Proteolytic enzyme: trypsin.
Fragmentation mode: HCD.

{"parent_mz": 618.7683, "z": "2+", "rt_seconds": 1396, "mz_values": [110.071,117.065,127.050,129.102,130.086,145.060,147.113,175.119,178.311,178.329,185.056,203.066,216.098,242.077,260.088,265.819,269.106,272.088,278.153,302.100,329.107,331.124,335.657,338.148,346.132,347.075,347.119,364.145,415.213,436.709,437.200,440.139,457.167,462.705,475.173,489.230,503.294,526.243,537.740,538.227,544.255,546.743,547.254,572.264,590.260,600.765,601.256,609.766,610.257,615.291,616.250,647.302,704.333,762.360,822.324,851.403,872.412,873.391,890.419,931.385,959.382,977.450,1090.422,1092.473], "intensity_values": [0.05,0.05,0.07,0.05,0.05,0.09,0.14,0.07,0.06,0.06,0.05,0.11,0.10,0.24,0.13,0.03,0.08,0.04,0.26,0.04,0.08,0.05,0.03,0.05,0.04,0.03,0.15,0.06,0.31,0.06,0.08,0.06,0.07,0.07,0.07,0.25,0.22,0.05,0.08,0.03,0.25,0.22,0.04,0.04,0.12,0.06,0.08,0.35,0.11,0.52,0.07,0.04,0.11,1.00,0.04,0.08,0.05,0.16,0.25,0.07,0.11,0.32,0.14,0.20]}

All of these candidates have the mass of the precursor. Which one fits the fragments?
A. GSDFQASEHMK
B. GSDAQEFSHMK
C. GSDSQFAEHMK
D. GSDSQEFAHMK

Which one? C, GSDSQFAEHMK. b and y ions that find a matching peak: 14 for A, 14 for B, 19 for C and 17 for D.

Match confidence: 99%
Matched peaks: 762.36 = y6; 615.29 = y5; 609.77 = prec-H2O++; 977.45 = y8; 415.21 = y3; 278.15 = y2; 544.26 = y4; 890.42 = y7; 489.23 = y8++; 242.08 = b3-H2O; 546.74 = y9++; 1092.47 = y9; 873.39 = y7-NH3; 347.12 = b4; 1090.42 = b10; 147.11 = y1; 260.09 = b3; 590.26 = y10++; 959.38 = b9; 203.07 = int(SD); 610.26 = prec-NH3++; 216.10 = int(SQ); 145.06 = b2; 269.11 = int(HM); 437.20 = y7-NH3++; 329.11 = b4-H2O; 537.74 = y9-H2O++; 457.17 = b5-H2O; 475.17 = b5; 931.39 = a9; 127.05 = b2-H2O; 436.71 = y7-H2O++; 338.15 = int(AEH); 129.10 = y1-H2O; 110.07 = imm(H); 526.24 = y4-H2O; 130.09 = y1-NH3; 331.12 = int(DSQ); 117.07 = a2; 185.06 = int(SD-H2O); 872.41 = y7-H2O; 822.32 = b8; 538.23 = y9-NH3++